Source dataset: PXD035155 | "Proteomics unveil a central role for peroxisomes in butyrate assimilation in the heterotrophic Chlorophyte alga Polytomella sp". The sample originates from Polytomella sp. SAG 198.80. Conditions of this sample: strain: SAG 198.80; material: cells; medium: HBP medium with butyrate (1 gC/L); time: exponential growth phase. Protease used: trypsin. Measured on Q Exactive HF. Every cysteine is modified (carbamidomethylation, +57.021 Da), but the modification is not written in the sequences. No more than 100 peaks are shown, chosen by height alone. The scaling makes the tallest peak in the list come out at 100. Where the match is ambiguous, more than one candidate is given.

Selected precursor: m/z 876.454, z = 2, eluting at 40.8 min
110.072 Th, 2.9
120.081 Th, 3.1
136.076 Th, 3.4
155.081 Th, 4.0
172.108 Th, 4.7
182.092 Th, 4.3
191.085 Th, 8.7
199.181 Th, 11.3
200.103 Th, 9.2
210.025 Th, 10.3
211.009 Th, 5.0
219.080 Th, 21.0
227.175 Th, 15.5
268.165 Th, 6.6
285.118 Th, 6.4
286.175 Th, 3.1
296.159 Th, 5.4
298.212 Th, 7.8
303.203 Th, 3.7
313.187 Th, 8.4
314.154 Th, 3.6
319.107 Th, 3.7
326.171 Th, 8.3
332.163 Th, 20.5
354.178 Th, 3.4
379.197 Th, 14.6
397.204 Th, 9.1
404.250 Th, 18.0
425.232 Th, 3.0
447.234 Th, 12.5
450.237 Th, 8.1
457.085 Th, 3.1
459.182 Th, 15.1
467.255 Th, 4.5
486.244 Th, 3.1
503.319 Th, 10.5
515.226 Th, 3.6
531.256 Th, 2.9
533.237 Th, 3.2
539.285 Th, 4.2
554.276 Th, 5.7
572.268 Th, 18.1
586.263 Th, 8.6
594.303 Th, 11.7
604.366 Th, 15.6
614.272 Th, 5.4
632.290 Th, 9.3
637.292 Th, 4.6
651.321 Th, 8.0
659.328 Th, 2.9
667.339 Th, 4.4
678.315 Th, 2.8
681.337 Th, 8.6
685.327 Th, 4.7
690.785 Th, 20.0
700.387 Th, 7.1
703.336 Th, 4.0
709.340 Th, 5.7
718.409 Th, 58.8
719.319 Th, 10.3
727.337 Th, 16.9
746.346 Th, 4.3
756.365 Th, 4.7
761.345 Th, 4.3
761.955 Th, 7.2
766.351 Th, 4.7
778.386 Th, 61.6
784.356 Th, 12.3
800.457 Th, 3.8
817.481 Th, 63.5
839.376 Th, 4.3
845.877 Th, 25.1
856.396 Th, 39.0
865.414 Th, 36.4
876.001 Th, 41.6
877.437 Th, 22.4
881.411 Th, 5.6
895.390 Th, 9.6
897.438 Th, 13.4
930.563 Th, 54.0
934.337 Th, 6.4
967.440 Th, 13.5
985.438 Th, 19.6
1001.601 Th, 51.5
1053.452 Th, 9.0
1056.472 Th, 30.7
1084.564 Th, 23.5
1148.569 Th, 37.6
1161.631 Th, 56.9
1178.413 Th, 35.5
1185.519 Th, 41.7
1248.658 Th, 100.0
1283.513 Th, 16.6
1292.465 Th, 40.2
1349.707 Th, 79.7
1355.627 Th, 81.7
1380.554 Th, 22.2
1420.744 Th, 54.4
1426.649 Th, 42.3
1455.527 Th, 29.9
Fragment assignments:
303.203	y3 +GVK
404.250	y4 +T
503.319	y5 +V
604.366	y6 +T
718.409	y7 +N
817.481	y8 +V
930.563	y9 +L
1001.601	y10 +A
1161.631	y11 +C
1248.658	y12 +S
1349.707	y13 +T
1420.744	y14 +A
219.080	b2 +SM
332.163	b3 +I
286.175	y3-NH3
800.457	y8-NH3
314.154	b3-H2O
486.244	b5-H2O
191.085	a2
319.107	internal-SCA
Leading candidate: SMIATSCALVNTVTGVK
Estimated probability: 99%
Theoretical neutral mass: 1750.8957 Da
Bonds covered: 13 of 16
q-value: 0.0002
Observed mass: 1750.893 Da